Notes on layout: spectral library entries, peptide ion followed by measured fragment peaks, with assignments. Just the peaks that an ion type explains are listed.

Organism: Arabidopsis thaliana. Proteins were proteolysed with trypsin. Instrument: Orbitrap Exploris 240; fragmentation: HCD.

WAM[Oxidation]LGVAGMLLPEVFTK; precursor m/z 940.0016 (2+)
<pre>
(1361.755, 14) (y13)
(1304.731, 7) (y12)
(1205.667, 26) (y11)
(1134.627, 23) (y10)
(1077.614, 4) (y9)
(946.564, 13) (y8)
(833.479, 20) (y7)
(720.395, 100) (y6)
(702.385, 4) (y6-H2O)
(674.333, 7) (b6)
(610.333, 6) (b6-CH4SO)
(575.271, 7) (b5)
(574.289, 5) (internal PEVFT)
(518.244, 4) (b4)
(494.300, 12) (y4)
(490.250, 4) (a4)
(473.239, 8) (internal PEVF)
(405.160, 30) (b3)
(395.230, 19) (y3)
(341.163, 5) (b3-CH4SO)
(326.172, 12) (internal PEV)
(318.149, 6) (internal M[Oxidation]LG)
(302.154, 6) (internal GML)
(261.128, 9) (internal M[Oxidation]L)
(258.125, 57) (b2)
(248.161, 15) (y2)
(233.133, 6) (internal M[Oxidation]L-CO)
(230.128, 14) (a2)
(227.103, 9) (internal PE)
(219.081, 6) (internal AM[Oxidation])
(159.092, 28) (immonium W)
(147.113, 9) (y1)
(129.103, 7) (y1-H2O)
(120.082, 5) (immonium F)
</pre>
Conf.: confident

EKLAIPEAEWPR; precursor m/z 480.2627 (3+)
<pre>
(787.378, 3) (y6)
(658.331, 6) (y5)
(587.290, 3) (y4)
(555.349, 3) (b5)
(458.252, 8) (y3)
(441.219, 4) (y3-NH3)
(272.169, 4) (y2)
(175.120, 15) (y1)
(159.092, 100) (immonium W)
(158.093, 3) (y1-NH3)
</pre>
Conf.: confident

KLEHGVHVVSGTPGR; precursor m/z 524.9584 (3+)
<pre>
(1065.580, 6) (y11)
(909.490, 15) (y9)
(900.518, 5) (b8)
(801.447, 22) (b7)
(772.435, 32) (y8)
(722.891, 20) (y14++)
(673.365, 100) (y7)
(666.349, 13) (y13++)
(664.377, 11) (b6)
(657.837, 5) (y13-NH3++)
(657.349, 8) (y13-H2O++)
(655.349, 5) (y7-H2O)
(601.826, 17) (y12++)
(574.296, 100) (y6)
(556.286, 7) (y6-H2O)
(533.289, 4) (y11++)
(519.288, 6) (p-NH3+++)
(500.290, 9) (b9++)
(487.262, 19) (y5)
(455.249, 10) (y9++)
(450.758, 44) (b8++)
(442.248, 7) (b8-NH3++)
(401.223, 79) (b7++)
(392.710, 12) (b7-NH3++)
(392.217, 5) (b7-H2O++)
(378.212, 4) (y8-NH3++)
(329.190, 13) (y3)
(312.168, 12) (y3-NH3)
(294.157, 6) (internal HGV)
(267.112, 4) (internal EH)
(242.188, 4) (b2)
(239.116, 4) (internal EH-CO)
(237.135, 5) (internal VH)
(232.142, 5) (y2)
(209.141, 6) (internal VH-CO)
(175.119, 22) (y1)
(165.103, 4) (y3++)
(158.093, 5) (y1-NH3)
(129.115, 4) (immonium R)
(110.072, 45) (immonium H)
</pre>
Conf.: confident